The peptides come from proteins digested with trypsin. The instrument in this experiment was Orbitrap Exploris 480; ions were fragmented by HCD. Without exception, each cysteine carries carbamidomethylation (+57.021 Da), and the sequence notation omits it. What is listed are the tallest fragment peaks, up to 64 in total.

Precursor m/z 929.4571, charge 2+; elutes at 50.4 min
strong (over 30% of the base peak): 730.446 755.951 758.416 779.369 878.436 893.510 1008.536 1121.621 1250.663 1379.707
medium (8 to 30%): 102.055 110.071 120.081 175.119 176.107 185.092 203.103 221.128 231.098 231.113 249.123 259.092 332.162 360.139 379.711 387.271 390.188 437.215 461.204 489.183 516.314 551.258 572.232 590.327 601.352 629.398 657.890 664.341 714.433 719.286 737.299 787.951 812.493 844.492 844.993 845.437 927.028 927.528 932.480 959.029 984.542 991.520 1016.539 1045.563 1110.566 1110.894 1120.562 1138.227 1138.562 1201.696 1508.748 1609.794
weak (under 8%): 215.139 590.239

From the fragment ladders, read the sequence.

A precursor at m/z 929.4571 with charge 2+ means a neutral mass of 1856.900 Da.

Reading the y ions from the C-terminus, with water plus a proton (19.018) as the start:
y1 175.119: +156.101 = R
y3 387.271: +212.152 = possibly L/I + V (order not shown)
y4 516.314: +129.043 = E
y5 629.398: +113.084 = L/I
y6 730.446: +101.048 = T
y7 893.510: +163.064 = Y
y8 1008.536: +115.026 = D
y9 1121.621: +113.085 = L/I
y10 1250.663: +129.042 = E
y11 1379.707: +129.044 = E
y12 1508.748: +129.041 = E
y13 1609.794: +101.046 = T
From the final y ion to the full peptide (MH+): 248.11 = possibly F + T (order not shown)

From the N-terminus, the b series, with one proton (1.007) as its origin:
b2 249.123: +248.116 = possibly F + T (order not shown)
b ion 737.299: +488.176 = a gap, left open

Result: <248.116>TEEELDYTLE<212.152>R, incomplete where a mass is shown. L = Leu or Ile.

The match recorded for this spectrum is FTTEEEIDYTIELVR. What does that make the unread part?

The gap of 248.116 is FT, calculated 248.116.
The gap of 212.152 is LV, calculated 212.152.
Total: 1856.904 Da calculated, 1856.900 Da from the precursor.

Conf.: 0.99
Peak identities:
1008.536	y8
1121.621	y9
1250.663	y10
1379.707	y11
893.510	y7
730.446	y6
120.081	Imm-F
231.098	int(TE)
221.128	a2
175.119	y1
231.113	b2-H2O
332.162	b3-H2O
249.123	b2
516.314	y4
1508.748	y12
102.055	Imm-E
387.271	y3
629.398	y5
203.103	int(TT)
1609.794	y13
489.183	int(TEEE)
360.139	int(TEE)
259.092	int(EE)
461.204	b4-H2O
737.299	b6
185.092	int(TT-H2O)
719.286	b6-H2O
215.139	int(TI)